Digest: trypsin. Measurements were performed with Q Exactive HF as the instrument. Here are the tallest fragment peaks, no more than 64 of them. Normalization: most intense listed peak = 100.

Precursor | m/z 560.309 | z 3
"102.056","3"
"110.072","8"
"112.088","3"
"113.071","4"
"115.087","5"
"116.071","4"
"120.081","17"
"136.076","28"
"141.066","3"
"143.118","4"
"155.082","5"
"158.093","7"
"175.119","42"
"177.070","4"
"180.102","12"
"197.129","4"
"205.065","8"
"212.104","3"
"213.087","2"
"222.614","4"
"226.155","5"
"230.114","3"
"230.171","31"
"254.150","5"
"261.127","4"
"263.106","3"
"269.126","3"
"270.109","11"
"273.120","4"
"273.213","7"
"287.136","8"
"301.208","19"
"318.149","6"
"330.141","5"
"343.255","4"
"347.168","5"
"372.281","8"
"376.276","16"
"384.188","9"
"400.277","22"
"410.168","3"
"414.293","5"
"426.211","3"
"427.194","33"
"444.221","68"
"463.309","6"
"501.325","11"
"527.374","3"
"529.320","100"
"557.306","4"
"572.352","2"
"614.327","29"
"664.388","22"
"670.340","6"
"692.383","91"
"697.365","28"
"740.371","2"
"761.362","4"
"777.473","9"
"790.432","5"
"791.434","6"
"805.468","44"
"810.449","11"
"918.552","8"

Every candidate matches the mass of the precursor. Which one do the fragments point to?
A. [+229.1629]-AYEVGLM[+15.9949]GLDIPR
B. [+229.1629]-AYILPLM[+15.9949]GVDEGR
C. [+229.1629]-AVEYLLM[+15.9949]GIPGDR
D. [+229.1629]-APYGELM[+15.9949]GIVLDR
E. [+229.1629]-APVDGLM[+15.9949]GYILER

Chosen: C ([+229.1629]-AVEYLLM[+15.9949]GIPGDR). Matched ions (b and y): 3 for A, 2 for B, 13 for C, 2 for D and 2 for E.

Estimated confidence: 99%
Peak assignments:
mz,ion
102.06,immonium E
112.09,immonium R-NH3
136.08,immonium Y
155.08,internal PG
158.09,y_1-NH3+
175.12,y_1+
177.07,internal M[+15.9949]G-CO
205.07,internal M[+15.9949]G
222.61,y_4++
230.17,tag ion
261.13,internal LM[+15.9949]
270.11,internal PGD
273.12,y_2-NH3+
273.21,a_1+
301.21,b_1+
318.15,internal LM[+15.9949]G
330.14,y_3-NH3+
347.17,y_3+
372.28,a_2+
400.28,b_2+
426.21,y_4-H2O+
427.19,y_4-NH3+
444.22,y_4+
501.33,a_3+
529.32,b_3+
557.31,y_5+
614.33,y_6+
664.39,a_4+
692.38,b_4+
697.37,y_7-CH4SO+
761.36,y_7+
777.47,a_5+
805.47,b_5+
810.45,y_8-CH4SO+
918.55,b_6+